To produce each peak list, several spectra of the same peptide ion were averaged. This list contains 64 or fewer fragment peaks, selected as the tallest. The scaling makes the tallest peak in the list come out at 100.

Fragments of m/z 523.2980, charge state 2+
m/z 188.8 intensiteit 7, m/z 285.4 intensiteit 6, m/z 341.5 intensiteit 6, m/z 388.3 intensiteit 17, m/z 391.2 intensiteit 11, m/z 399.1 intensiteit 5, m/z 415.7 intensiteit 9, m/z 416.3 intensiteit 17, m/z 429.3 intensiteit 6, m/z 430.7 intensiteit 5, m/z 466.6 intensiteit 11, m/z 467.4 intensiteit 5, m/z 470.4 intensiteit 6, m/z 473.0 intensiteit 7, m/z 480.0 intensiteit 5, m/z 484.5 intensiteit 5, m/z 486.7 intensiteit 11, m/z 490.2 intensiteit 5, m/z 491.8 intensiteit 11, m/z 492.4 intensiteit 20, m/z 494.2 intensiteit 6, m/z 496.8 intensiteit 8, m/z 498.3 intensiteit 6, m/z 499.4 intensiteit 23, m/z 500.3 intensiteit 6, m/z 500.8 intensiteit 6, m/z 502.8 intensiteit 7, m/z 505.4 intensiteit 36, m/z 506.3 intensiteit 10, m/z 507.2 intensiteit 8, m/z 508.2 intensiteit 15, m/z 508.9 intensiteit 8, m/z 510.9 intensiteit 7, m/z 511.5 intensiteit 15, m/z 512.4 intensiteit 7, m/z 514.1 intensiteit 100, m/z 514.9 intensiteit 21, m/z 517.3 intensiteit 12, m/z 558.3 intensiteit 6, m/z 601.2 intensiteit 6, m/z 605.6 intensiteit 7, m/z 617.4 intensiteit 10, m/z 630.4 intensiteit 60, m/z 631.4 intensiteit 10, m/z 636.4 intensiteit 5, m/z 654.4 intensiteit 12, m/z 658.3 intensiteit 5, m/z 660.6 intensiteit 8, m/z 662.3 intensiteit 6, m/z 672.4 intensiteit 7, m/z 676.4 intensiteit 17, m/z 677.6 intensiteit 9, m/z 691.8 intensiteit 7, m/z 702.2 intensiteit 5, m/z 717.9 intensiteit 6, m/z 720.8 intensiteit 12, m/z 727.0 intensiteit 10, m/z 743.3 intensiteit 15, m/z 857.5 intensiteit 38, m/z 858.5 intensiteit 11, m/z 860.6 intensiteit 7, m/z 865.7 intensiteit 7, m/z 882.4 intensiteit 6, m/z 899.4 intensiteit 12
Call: TSNLLEQLK
Confidence in the match: secure, 99%
Chemical formula: C45H80N12O16 | Monoisotopic mass: 1044.5815 Da
Annotation: 388.3 = y3; 399.1 = b4-NH3; 416.3 = b4; 429.3 = y7^2+; 514.1 = p-H2O^2+; 517.3 = y4; 630.4 = y5; 631.4 = y5 isotope; 658.3 = b6; 857.5 = y7; 858.5 = y7 isotope; 882.4 = b8-NH3; 899.4 = b8

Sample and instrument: Sample from Schizosaccharomyces pombe. Fragmentation was done with CID. Fragment tolerance: 0.5 m/z.